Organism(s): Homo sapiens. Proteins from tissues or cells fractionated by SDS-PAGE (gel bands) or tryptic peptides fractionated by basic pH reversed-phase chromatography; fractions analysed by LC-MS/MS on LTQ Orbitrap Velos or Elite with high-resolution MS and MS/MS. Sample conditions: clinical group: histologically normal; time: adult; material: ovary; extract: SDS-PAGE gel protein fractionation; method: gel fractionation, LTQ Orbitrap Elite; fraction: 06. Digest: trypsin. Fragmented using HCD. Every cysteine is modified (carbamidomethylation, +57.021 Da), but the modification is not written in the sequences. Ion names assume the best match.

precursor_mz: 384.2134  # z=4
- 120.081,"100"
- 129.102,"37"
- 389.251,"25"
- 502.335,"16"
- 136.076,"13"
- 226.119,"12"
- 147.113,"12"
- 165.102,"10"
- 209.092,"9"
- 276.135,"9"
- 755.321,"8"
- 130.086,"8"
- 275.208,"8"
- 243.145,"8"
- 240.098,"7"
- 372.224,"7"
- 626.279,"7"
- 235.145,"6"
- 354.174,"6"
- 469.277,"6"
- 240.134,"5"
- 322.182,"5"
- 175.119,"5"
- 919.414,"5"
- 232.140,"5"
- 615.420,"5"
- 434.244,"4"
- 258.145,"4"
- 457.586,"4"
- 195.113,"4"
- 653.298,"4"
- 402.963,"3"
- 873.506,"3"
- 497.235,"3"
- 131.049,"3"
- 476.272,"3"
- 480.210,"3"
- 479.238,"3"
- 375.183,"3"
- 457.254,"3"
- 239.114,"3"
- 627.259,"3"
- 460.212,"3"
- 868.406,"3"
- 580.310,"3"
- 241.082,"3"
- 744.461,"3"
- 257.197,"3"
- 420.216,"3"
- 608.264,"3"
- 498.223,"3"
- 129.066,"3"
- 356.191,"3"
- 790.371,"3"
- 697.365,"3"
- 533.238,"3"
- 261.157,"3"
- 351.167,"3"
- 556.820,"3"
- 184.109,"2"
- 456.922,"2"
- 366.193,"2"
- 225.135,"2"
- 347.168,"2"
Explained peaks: 147.113 -> y(1) +K, 275.208 -> y(2) +K, 389.251 -> y(3) +N, 502.335 -> y(4) +I, 615.420 -> y(5) +L, 744.461 -> y(6) +E, 873.506 -> y(7) +E, 276.135 -> b(2) +FQ, 533.238 -> b(4) +QE, 790.371 -> b(6) +KE, 919.414 -> b(7) +E, 460.212 -> b(7)^2, 129.102 -> y(1)-18, 130.086 -> y(1)-17, 257.197 -> y(2)-18, 372.224 -> y(3)-17, 556.820 -> y(9)-18^2, 240.134 -> internal EK-18, 243.145 -> internal NK, 258.145 -> internal EK, 120.081 -> F immonium
Candidate sequences: {"FQQEKEELINKK": 0.99}
Mods: none
Elemental formula: C68H112N18O22
Calculated mass: 1532.8199 Da
Precursor mass error: +3.0 ppm
Bond coverage: 9 of 11
From protein: DNA repair protein RAD50 (RAD50, Q92878)
Protein positions: 922-933
Taxon: Homo sapiens
Order not shown by the fragments: F1-Q2, Q3-E4